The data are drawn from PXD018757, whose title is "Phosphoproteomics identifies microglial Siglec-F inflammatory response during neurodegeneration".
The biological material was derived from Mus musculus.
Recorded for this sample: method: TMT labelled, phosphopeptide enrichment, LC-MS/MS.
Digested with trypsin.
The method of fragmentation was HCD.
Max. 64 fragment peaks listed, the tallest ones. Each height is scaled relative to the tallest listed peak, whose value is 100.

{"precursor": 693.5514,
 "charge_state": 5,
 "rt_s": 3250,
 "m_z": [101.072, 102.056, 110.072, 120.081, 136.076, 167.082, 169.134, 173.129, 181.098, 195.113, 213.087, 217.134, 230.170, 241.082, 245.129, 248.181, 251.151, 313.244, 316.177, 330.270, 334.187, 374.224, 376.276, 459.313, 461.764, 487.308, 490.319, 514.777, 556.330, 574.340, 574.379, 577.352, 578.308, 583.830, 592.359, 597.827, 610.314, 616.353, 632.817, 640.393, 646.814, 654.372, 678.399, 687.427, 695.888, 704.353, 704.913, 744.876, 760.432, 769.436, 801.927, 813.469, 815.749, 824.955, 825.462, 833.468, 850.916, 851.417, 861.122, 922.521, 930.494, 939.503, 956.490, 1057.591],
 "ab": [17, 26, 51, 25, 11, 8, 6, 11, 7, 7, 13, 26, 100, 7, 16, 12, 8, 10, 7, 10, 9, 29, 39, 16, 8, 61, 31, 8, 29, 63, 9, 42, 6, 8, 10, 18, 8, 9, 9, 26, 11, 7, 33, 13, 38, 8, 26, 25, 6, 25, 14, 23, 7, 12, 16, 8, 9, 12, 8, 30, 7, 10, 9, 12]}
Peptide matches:
  [TMT6plex]-SGISLGS[Phospho]PFHLT[Phospho]PDQEEK[TMT6plex]PFTSNK[TMT6plex] - near certain, 99%
Modifications: a TMT 6/10/11-plex tag on the N-terminus, phosphorylation on S7, phosphorylation on T12, a TMT 6/10/11-plex tag on K18 and a TMT 6/10/11-plex tag on K24; Theoretical neutral mass: 3462.7082 Da; Explained intensity: 80%; Cleavages seen: 16 of 23; Source protein: Adenomatous polyposis coli protein (Apc, Q61315); Protein positions: 2140-2163; Species: Mus musculus; Neutral mass: 3462.721 Da; Residues whose order the peaks leave open: S1-G2, G6-H10, L11-T12, P13-D14
Annotated peaks: 376.276 y1, 490.319 y2, 577.352 y3, 678.399 y4, 825.462 y5, 922.521 y6, 461.764 y6 2+, 640.393 y7 2+, 704.913 y8 2+, 769.436 y9 2+, 833.468 y10 2+, 939.503 y12 2+, 374.224 b2, 487.308 b3, 574.340 b4, 687.427 b5, 646.814 b10 2+, 760.432 y9-H2O 2+, 824.955 y10-NH3 2+, 930.494 y12-H2O 2+, 556.330 b4-H2O, 813.469 b7-H3PO4, 1057.591 b9-H3PO4, 597.827 b10-H3PO4 2+, 654.372 b11-H3PO4 2+, 744.876 b12-H3PO4 2+, 850.916 b14-H3PO4 2+, 459.313 a3, 213.087 internal PD, 217.134 internal PF-CO, 245.129 internal PF, 251.151 internal HL, 616.353 internal EEK[TMT6plex], 956.490 internal PDQEEK[TMT6plex], 101.072 Q immonium, 102.056 E immonium, 110.072 H immonium, 120.081 F immonium, 230.170 whole tag, 851.417 b14-H3PO4 2+ M+1